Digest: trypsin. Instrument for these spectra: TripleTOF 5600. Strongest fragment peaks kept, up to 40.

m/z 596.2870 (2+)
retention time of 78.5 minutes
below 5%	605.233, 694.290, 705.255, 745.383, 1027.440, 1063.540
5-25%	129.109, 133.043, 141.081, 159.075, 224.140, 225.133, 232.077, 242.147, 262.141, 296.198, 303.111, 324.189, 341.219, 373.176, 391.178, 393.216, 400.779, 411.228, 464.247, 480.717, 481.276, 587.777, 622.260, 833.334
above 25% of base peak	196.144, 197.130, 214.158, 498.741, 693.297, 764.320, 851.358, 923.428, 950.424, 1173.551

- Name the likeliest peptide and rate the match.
  QLVSAAC[Carbamidomethyl]AEDK (99%)

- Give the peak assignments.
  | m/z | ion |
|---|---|
| 133.04 | Imm-C(cam) |
| 159.08 | int SA |
| 214.16 | a2+ |
| 224.14 | b2-H2O+ |
| 232.08 | int AC[Carbamidomethyl] |
| 242.15 | b2+ |
| 262.14 | y2+ |
| 303.11 | y5-NH3++ |
| 324.19 | b3-NH3+ |
| 341.22 | b3+ |
| 373.18 | y3-H2O+ |
| 391.18 | y3+ |
| 411.23 | b4-NH3+ |
| 481.28 | b5-H2O+ |
| 587.78 | parent-NH3++ |
| 605.23 | y5-NH3+ |
| 622.26 | y5+ |
| 693.30 | y6+ |
| 764.32 | y7+ |
| 833.33 | y8-H2O+ |
| 851.36 | y8+ |
| 950.42 | y9+ |
| 1027.44 | b10-H2O+ |